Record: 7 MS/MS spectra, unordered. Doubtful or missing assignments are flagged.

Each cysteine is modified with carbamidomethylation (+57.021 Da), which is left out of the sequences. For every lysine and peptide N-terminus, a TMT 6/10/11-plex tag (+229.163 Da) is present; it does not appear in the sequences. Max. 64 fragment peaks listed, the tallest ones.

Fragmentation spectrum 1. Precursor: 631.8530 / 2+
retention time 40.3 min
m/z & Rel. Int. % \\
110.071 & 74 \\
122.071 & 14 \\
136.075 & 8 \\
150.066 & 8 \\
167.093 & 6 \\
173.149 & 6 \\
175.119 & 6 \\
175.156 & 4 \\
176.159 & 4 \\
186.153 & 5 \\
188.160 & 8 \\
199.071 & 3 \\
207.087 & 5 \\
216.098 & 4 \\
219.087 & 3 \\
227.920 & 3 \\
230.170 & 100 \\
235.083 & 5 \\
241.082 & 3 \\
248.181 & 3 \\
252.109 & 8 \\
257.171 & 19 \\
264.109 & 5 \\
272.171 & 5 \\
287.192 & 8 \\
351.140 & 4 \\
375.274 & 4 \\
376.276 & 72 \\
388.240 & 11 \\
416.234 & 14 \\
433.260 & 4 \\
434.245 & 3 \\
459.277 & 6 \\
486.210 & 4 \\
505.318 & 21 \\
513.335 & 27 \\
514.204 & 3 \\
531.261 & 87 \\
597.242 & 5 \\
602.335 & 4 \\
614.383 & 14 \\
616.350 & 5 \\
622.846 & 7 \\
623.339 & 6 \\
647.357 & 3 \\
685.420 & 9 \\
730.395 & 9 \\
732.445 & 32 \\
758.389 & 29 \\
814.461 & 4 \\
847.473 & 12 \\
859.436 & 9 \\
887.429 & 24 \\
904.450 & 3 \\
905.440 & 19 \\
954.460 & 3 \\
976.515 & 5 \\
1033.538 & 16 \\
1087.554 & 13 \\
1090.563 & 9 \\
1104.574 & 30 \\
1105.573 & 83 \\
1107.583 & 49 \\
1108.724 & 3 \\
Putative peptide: GEDVQEK
Confidence: confident
Formula: C48[13C]8H93N11[15N]2O19
Precursor error: -0.4 ppm
Backbone bonds with an ion: 5 of 6
Species: Homo sapiens
Precursor neutral mass: 1261.691 Da
What each peak is:
m/z 376.276: y1
m/z 505.318: y2
m/z 732.445: y4
m/z 847.473: y5
m/z 976.515: y6
m/z 287.192: b1
m/z 416.234: b2
m/z 531.261: b3
m/z 758.389: b5
m/z 887.429: b6
m/z 616.350: y3-NH3
m/z 388.240: a2
m/z 730.395: a5
m/z 859.436: a6
m/z 622.846: precursor-H2O++
m/z 623.339: precursor-NH3++
m/z 230.170: whole tag

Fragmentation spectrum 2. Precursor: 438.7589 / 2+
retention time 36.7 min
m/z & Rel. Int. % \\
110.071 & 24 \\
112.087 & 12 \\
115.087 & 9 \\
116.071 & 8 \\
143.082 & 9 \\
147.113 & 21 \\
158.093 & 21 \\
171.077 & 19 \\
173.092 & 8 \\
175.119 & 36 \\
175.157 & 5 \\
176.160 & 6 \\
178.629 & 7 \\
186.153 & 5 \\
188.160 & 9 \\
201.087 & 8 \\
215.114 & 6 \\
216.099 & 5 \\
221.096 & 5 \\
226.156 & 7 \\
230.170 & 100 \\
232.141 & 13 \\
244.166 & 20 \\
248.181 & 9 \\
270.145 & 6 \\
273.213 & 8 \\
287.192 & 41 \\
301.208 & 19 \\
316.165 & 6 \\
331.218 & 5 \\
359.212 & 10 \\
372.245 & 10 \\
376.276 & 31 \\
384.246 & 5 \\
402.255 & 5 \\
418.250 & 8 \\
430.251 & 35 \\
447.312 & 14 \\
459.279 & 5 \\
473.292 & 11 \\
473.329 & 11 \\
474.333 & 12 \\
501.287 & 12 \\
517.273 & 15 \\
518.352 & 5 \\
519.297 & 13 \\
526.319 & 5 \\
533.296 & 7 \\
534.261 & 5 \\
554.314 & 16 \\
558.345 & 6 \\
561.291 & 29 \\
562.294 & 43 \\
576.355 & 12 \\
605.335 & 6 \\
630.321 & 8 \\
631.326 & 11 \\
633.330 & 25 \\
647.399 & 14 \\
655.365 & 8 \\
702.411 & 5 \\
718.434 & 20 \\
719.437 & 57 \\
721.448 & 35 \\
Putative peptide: LAGSSGR
Confidence: fairly confident
Formula: C33[13C]4H66N11[15N]O12
Precursor error: +0.5 ppm
Backbone bonds with an ion: 4 of 6
Species: Homo sapiens
Precursor neutral mass: 875.503 Da
What each peak is:
m/z 175.119: y1
m/z 232.141: y2
m/z 534.261: y6
m/z 558.345: b4
m/z 158.093: y1-NH3
m/z 215.114: y2-NH3
m/z 430.251: precursor-NH3++
m/z 112.087: imm(R-NH3)
m/z 230.170: whole tag

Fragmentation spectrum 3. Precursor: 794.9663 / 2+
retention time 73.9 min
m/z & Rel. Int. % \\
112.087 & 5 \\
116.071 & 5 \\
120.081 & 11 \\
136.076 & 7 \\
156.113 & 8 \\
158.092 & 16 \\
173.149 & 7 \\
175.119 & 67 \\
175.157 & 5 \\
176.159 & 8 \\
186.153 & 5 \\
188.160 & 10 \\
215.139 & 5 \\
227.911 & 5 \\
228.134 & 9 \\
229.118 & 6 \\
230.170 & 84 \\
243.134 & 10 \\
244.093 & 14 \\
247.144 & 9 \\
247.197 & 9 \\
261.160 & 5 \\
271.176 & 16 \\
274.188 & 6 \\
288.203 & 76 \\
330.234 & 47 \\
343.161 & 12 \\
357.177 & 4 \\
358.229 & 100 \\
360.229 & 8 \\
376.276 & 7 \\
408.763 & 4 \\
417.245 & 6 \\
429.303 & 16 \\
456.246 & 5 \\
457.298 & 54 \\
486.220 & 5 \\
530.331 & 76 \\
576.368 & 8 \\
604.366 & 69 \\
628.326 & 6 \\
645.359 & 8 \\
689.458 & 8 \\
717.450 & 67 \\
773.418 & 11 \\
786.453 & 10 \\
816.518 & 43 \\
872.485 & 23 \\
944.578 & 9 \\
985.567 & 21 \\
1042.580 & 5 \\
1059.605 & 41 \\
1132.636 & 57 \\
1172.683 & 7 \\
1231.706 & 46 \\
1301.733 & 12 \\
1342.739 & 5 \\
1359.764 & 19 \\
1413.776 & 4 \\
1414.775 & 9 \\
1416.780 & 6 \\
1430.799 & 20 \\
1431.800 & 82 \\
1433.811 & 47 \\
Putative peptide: QVFIVQDLEIR
Confidence: confident
Formula: C70[13C]4H122N17[15N]O20
Precursor error: -0.4 ppm
Backbone bonds with an ion: 10 of 10
Species: Homo sapiens
Precursor neutral mass: 1587.918 Da
What each peak is:
m/z 175.119: y1
m/z 288.203: y2
m/z 417.245: y3
m/z 530.331: y4
m/z 645.359: y5
m/z 773.418: y6
m/z 872.485: y7
m/z 985.567: y8
m/z 1132.636: y9
m/z 1231.706: y10
m/z 358.229: b1
m/z 457.298: b2
m/z 604.366: b3
m/z 717.450: b4
m/z 816.518: b5
m/z 944.578: b6
m/z 1059.605: b7
m/z 1172.683: b8
m/z 1301.733: b9
m/z 158.092: y1-NH3
m/z 271.176: y2-NH3
m/z 628.326: y5-NH3
m/z 1042.580: b7-NH3
m/z 330.234: a1
m/z 429.303: a2
m/z 576.368: a3
m/z 689.458: a4
m/z 786.453: precursor-NH3++
m/z 215.139: int(LE-CO)
m/z 228.134: int(VQ)
m/z 229.118: int(DL)
m/z 243.134: int(LE)
m/z 244.093: int(QD)
m/z 247.144: int(VF)
m/z 261.160: int(FI)
m/z 343.161: int(VQD)
m/z 357.177: int(QDL)
m/z 360.229: int(VFI)
m/z 456.246: int(IVQD)
m/z 486.220: int(QDLE)
m/z 112.087: imm(R-NH3)
m/z 120.081: imm(F)
m/z 230.170: whole tag

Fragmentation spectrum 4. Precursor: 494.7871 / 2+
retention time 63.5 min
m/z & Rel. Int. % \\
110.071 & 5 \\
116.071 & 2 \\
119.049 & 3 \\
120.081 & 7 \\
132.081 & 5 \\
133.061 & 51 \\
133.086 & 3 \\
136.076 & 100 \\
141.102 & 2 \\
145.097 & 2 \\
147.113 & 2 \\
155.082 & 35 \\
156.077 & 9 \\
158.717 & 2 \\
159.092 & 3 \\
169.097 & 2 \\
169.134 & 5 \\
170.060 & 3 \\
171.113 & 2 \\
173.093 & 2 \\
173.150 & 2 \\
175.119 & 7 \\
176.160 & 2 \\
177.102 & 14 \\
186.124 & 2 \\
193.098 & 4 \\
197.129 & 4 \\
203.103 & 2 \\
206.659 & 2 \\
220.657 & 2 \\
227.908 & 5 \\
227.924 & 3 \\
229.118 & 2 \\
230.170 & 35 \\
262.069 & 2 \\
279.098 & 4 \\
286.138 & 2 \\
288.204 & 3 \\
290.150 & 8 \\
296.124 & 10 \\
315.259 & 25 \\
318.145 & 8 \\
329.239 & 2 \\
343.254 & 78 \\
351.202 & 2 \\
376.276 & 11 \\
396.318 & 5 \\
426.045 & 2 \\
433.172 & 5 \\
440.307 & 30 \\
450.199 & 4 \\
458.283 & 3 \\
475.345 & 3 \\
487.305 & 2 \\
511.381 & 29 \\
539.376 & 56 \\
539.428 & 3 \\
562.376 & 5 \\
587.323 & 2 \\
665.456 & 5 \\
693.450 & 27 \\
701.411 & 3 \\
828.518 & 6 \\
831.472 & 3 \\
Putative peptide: LPVPGYN
Confidence: fairly confident
Formula: C44[13C]4H74N9[15N]O12
Precursor error: +0.4 ppm
Backbone bonds with an ion: 5 of 6
Species: Homo sapiens
Precursor neutral mass: 987.560 Da
What each peak is:
m/z 133.061: y1
m/z 296.124: y2
m/z 450.199: y4
m/z 343.254: b1
m/z 440.307: b2
m/z 539.376: b3
m/z 693.450: b5
m/z 279.098: y2-NH3
m/z 433.172: y4-NH3
m/z 315.259: a1
m/z 511.381: a3
m/z 665.456: a5
m/z 155.082: int(PG)
m/z 169.134: int(PV-CO)
m/z 197.129: int(PV)
m/z 318.145: int(PGY)
m/z 351.202: int(PVPG)
m/z 136.076: imm(Y)
m/z 230.170: whole tag

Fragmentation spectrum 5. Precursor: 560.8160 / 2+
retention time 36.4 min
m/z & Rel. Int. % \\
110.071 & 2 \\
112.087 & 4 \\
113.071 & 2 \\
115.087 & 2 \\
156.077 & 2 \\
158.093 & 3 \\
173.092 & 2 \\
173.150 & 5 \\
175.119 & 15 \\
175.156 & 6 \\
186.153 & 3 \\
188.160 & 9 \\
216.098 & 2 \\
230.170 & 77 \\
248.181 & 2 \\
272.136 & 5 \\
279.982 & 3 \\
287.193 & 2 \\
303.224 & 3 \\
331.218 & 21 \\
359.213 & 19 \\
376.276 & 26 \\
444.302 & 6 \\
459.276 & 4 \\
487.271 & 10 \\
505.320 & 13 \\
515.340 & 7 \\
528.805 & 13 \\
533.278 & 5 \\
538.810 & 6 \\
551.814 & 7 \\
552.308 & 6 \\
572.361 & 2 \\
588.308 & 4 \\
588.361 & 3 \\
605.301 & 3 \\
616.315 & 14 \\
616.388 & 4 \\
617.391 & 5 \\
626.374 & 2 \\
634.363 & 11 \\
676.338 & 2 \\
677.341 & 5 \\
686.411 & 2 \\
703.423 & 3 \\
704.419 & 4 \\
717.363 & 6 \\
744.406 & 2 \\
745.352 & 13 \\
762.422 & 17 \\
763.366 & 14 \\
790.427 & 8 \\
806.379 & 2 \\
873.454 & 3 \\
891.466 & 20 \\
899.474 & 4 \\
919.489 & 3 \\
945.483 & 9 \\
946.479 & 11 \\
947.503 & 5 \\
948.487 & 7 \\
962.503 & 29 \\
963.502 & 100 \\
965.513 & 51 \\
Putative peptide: TIATSQNR isolated at M+1
Confidence: leaning
Precursor neutral mass: 1119.617 Da (M+1 peak)
What each peak is:
m/z 175.119: y1
m/z 605.301: y5
m/z 676.338: y6
m/z 331.218: b1
m/z 444.302: b2
m/z 515.340: b3
m/z 616.388: b4
m/z 703.423: b5
m/z 158.093: y1-NH3
m/z 272.136: y2-NH3
m/z 303.224: a1
m/z 112.087: imm(R-NH3)
m/z 230.170: whole tag
m/z 617.391: b4 13C
m/z 677.341: y6 13C
m/z 704.419: b5 13C

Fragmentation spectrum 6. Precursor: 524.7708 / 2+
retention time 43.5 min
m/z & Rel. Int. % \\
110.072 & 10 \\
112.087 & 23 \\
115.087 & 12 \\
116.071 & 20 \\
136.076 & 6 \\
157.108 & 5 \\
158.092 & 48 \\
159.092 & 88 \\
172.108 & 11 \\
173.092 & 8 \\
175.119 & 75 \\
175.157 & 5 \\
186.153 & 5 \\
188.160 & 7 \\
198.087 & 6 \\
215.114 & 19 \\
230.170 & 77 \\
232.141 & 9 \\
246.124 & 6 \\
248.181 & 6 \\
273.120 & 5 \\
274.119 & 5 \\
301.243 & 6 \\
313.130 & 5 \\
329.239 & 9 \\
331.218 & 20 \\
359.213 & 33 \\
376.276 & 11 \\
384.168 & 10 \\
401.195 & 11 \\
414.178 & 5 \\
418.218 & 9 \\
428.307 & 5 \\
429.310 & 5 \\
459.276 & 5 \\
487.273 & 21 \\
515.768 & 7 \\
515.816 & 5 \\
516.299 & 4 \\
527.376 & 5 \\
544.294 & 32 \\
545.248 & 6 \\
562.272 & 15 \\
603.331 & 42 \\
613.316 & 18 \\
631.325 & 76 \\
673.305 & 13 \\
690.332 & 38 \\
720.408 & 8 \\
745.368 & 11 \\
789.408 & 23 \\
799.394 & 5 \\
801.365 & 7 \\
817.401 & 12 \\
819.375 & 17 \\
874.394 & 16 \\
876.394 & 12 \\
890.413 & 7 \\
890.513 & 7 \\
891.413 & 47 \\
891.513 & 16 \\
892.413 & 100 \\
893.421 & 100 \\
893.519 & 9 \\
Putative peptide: EQGSWGR
Confidence: confident
Formula: C42[13C]4H70N13[15N]O14
Precursor error: -2.9 ppm
Backbone bonds with an ion: 6 of 6
Species: Homo sapiens
Precursor neutral mass: 1047.527 Da
What each peak is:
m/z 175.119: y1
m/z 232.141: y2
m/z 418.218: y3
m/z 562.272: y5
m/z 690.332: y6
m/z 359.213: b1
m/z 487.273: b2
m/z 544.294: b3
m/z 631.325: b4
m/z 817.401: b5
m/z 157.108: y1-H2O
m/z 158.092: y1-NH3
m/z 215.114: y2-NH3
m/z 401.195: y3-NH3
m/z 545.248: y5-NH3
m/z 673.305: y6-NH3
m/z 613.316: b4-H2O
m/z 799.394: b5-H2O
m/z 331.218: a1
m/z 459.276: a2
m/z 516.299: a3
m/z 603.331: a4
m/z 789.408: a5
m/z 515.768: precursor-H2O++
m/z 246.124: int(SW-CO)
m/z 273.120: int(QGS)
m/z 274.119: int(SW)
m/z 112.087: imm(R-NH3)
m/z 159.092: imm(W)
m/z 230.170: whole tag

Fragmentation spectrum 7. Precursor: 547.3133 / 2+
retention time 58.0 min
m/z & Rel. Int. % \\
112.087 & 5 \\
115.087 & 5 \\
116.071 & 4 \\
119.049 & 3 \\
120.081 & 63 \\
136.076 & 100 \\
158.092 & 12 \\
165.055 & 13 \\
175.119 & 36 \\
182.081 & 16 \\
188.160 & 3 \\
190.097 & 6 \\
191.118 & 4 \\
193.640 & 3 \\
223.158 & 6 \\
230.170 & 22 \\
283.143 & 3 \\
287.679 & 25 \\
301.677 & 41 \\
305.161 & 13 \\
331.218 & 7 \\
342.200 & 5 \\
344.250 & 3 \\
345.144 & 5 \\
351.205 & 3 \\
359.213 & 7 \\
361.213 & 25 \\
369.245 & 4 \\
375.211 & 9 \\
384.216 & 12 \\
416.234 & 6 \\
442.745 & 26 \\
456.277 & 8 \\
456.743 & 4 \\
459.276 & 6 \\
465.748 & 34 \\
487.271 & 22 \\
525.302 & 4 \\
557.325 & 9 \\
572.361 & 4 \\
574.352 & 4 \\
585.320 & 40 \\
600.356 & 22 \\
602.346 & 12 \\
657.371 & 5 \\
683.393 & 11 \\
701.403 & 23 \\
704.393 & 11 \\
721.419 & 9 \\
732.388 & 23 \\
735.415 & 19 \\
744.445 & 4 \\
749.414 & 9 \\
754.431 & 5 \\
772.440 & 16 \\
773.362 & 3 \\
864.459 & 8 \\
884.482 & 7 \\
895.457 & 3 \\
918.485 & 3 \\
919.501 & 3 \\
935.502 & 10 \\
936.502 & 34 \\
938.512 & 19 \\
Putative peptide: EGALTAFR
Confidence: confident
Formula: C46[13C]4H81N12[15N]O14
Precursor error: -0.9 ppm
Backbone bonds with an ion: 7 of 7
Species: Homo sapiens
Precursor neutral mass: 1092.612 Da
What each peak is:
m/z 175.119: y1
m/z 735.415: y7
m/z 359.213: b1
m/z 416.234: b2
m/z 487.271: b3
m/z 600.356: b4
m/z 701.403: b5
m/z 772.440: b6
m/z 919.501: b7
m/z 158.092: y1-NH3
m/z 305.161: y2-NH3
m/z 375.211: y3-H2O
m/z 683.393: b5-H2O
m/z 754.431: b6-H2O
m/z 331.218: a1
m/z 459.276: a3
m/z 572.361: a4
m/z 744.445: a6
m/z 112.087: imm(R-NH3)
m/z 120.081: imm(F)
m/z 230.170: whole tag

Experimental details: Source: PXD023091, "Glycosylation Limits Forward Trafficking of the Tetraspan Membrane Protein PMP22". The sample was taken from Homo sapiens. Recorded for this sample: strain: HEK293; material: cell lysate; treatment: anti-myc co-immunoprecipitation (PMP22 bait); extract: anti-myc immunoprecipitate; method: TMT 6-plex, MudPIT LC-MS/MS. For digestion, trypsin was used. Fragmentation type: HCD.